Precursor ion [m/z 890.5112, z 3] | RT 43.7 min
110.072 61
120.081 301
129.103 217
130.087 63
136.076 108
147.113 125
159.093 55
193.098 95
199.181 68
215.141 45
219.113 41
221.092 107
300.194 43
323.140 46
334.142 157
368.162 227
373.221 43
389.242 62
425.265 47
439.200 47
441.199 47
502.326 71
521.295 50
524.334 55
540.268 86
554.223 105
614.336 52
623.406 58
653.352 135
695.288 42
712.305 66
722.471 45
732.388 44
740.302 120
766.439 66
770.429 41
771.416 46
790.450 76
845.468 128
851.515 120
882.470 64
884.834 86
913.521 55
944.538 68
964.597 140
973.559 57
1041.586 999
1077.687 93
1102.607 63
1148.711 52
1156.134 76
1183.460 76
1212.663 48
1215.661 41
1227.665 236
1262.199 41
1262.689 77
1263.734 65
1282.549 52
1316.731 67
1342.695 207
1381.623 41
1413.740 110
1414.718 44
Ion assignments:
| m/z | ion |
|---|---|
| 147.113 | y1 +K |
| 732.388 | y6 |
| 845.468 | y7 +L |
| 973.559 | y8 +K |
| 1102.607 | y9 +E |
| 1215.661 | y10 +L |
| 1316.731 | y11 +T |
| 1156.134 | b19++ |
| 1212.663 | b20++ +L |
| 1262.199 | b21++ +V |
| 129.103 | y1-H2O |
| 130.087 | y1-NH3 |
| 770.429 | y13-H2O++ |
| 199.181 | a2 |
| 884.834 | precursor-NH3+++ |
Shortlist:
1) LLEEREKTIQLTLEKLEEDLVK - 0.90
Monoisotopic mass: 2668.4899 Da | Error: +8.2 ppm | Matched intensity: 19% | Backbone bonds with an ion: 9 of 21 | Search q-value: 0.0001 | Protein's organism: Methanococcus maripaludis
Probably mixed in: GYFADWPVEDVIIEK (2+, m/z 890.94): b2 221.092, b3 368.162, y3 389.242, b4 439.200, y4 502.326, b5 554.223, b6 740.302, y8 944.538, y9 1041.586, y10 1227.665, y11 1342.695

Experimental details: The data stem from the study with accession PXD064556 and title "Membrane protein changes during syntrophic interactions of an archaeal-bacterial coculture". Organisms in this study: Nitratidesulfovibrio vulgaris str. Hildenborough and Methanococcus maripaludis S2. The proteins underwent trypsin digestion. The mass spectrometer used was Orbitrap Exploris 480, with HCD as the fragmentation method.